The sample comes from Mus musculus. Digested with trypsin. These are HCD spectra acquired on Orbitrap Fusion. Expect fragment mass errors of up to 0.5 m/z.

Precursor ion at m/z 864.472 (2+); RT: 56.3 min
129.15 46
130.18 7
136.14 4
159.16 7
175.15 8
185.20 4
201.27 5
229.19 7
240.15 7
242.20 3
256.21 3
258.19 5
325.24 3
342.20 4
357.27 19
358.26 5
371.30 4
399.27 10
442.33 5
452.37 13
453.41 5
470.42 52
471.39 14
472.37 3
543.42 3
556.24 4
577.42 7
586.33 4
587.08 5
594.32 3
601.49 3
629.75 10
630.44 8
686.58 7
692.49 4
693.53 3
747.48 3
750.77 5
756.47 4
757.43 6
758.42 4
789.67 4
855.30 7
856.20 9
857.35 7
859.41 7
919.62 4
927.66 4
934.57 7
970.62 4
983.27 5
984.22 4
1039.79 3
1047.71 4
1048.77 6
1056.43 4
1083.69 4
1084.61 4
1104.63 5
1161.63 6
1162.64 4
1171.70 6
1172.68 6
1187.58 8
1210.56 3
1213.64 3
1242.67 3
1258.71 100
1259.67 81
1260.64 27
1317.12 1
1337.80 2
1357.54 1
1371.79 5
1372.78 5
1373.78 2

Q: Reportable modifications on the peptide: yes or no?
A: No, nothing to report.

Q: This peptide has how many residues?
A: Its length is 16 residues.

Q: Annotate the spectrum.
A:
* 175.15 = y1
* 577.42 = y5
* 692.49 = y6
* 934.57 = y8
* 1047.71 = y9
* 1104.63 = y10
* 1161.63 = y11
* 1258.71 = y12
* 629.75 = y12++
* 1371.79 = y13
* 686.58 = y13++
* 229.19 = b2
* 357.27 = b3
* 470.42 = b4
* 452.37 = b4-H2O
* 201.27 = a2
* 442.33 = a4
* 358.26 = b3 isotope
* 471.39 = b4 isotope
* 1162.64 = y11 isotope
* 1259.67 = y12 isotope
* 1372.78 = y13 isotope

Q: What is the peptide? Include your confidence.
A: VEKIPGGIIEDSCVLR, probability 99%

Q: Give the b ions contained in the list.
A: b2, b3 and b4.

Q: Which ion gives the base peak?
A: The identity of the m/z 1258.71 peak is y12: the last 12 residues (PGGIIEDSCVLR), charge 1+.